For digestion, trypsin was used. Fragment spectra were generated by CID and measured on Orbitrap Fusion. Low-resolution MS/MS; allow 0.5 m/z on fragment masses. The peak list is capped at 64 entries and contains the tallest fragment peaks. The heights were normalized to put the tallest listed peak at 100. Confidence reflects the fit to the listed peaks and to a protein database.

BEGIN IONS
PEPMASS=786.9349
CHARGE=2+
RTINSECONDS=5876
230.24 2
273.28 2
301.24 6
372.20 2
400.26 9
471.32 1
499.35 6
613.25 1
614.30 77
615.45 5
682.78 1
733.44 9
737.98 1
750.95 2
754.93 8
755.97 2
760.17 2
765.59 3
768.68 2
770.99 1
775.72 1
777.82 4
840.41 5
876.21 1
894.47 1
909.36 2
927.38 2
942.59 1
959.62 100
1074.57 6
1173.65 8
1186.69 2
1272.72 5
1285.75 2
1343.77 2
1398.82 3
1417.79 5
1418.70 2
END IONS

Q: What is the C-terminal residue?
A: That is arginine (R).

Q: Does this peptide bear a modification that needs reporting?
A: Yes, list a TMT 6/10/11-plex tag on the N-terminus.

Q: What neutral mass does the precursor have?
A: In daltons, 1571.855, from (m/z − 1.00728) × 2.

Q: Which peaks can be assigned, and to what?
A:
- y6, 733.44
- y8 +PE, 959.62
- y9 +D, 1074.57
- y10 +V, 1173.65
- y11 +V, 1272.72
- b1 +(tmt)-A, 301.24
- b2 +V, 400.26
- b3 +V, 499.35
- b4 +D, 614.30
- b6 +PE, 840.41
- b9 +SMQ, 1186.69
- b10 +V, 1285.75
- b11 +I, 1398.82
- a1, 273.28
- a2, 372.20
- precursor-H2O++, 777.82
- b4 isotope, 615.45

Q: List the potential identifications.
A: (tmt)-AVVDPESMQVIR (firm)

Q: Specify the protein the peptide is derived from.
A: ZZ-type domain-containing protein (PAPYR_6904, A0ABQ8UJT9), residues 638 to 649.

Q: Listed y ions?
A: y6, y8, y9, y10 and y11.

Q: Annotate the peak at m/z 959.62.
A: The peak at m/z 959.62 is assigned to y8, which represents the last 8 residues (PESMQVIR), charge 1+.

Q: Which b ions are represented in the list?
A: b1, b2, b3, b4, b6, b9, b10 and b11.